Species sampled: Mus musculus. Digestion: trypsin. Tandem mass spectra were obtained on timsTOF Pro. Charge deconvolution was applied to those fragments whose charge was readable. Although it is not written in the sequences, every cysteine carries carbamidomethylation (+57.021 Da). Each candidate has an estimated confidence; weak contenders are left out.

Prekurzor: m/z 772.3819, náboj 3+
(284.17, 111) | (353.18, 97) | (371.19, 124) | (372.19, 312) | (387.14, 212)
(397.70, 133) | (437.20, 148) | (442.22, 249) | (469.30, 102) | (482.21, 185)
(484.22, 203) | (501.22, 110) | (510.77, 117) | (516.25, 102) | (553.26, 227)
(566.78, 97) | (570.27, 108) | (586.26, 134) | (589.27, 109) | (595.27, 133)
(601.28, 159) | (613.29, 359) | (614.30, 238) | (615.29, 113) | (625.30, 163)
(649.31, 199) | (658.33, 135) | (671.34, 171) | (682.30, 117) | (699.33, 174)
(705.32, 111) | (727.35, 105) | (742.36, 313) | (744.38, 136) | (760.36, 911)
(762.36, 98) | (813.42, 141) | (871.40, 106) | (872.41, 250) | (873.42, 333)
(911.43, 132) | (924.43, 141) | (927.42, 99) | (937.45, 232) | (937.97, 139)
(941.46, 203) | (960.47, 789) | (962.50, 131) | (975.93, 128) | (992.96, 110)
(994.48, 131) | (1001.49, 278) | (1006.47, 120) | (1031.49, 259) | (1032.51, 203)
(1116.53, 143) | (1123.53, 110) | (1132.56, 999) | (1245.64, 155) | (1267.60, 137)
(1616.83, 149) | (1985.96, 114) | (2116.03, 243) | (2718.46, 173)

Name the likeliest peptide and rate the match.
AQLEQELEELTASLFEEAHK (prob. 99%)

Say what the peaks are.
y2+ 284.17 | int. QLE-H2O 353.18 | int. QLE 371.19 | b4+ 442.22 | y9++ 516.25 | b5-NH3+ 553.26 | y10++ 566.78 | y5+ 613.29 | b6-NH3+ 682.30 | b6+ 699.33 | y6-H2O+ 742.36 | y6+ 760.36 | y15++ 873.42 | b8-NH3+ 924.43 | y16++ 937.45 | b8+ 941.46 | y8+ 960.47 | y17-H2O++ 992.96 | y9+ 1031.49 | y10+ 1132.56 | y11+ 1245.64 | b11-NH3+ 1267.60 | y14+ 1616.83 | y17-NH3+ 1985.96 | y18+ 2116.03